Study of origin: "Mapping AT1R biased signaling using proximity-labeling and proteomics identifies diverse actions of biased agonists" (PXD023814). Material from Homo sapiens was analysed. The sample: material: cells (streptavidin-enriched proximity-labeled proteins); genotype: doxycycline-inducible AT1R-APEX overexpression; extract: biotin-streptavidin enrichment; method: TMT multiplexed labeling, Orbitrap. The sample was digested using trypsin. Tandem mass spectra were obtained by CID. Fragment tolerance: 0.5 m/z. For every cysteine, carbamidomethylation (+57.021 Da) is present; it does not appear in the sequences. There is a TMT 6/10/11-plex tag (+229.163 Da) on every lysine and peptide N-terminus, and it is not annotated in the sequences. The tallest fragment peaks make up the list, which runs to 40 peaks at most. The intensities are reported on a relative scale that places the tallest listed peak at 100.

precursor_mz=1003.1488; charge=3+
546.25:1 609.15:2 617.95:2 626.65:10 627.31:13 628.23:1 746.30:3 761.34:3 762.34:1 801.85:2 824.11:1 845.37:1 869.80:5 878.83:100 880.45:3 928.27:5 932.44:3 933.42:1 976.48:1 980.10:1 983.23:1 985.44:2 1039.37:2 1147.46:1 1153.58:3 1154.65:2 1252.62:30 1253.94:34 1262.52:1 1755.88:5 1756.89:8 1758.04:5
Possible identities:
  GSTASQYDNVPGPELDSGASVEEALER, 0.90
Elemental formula: C123[13C]4H200N33[15N]O50
Monoisotopic mass: 3006.4257 Da
Precursor mass error: -0.4 ppm
Backbone bonds with an ion: 9 of 26
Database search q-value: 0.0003
Neutral mass: 3006.425 Da
Residues the ladder does not order: G1-A4, S5-Q6, Y7-N9, P11-G12, P13-L15, D16-A19, E22-R27
Marked peaks: 746.30 -> y6, 845.37 -> y7, 932.44 -> y8, 1262.52 -> y12, 801.85 -> y15^2+, 1755.88 -> y17, 878.83 -> y17^2+, 928.27 -> y18^2+, 546.25 -> b4, 761.34 -> b6, 1153.58 -> b9, 1252.62 -> b10, 626.65 -> b10^2+, 762.34 -> b6 M+1, 933.42 -> y8 M+1, 1154.65 -> b9 M+1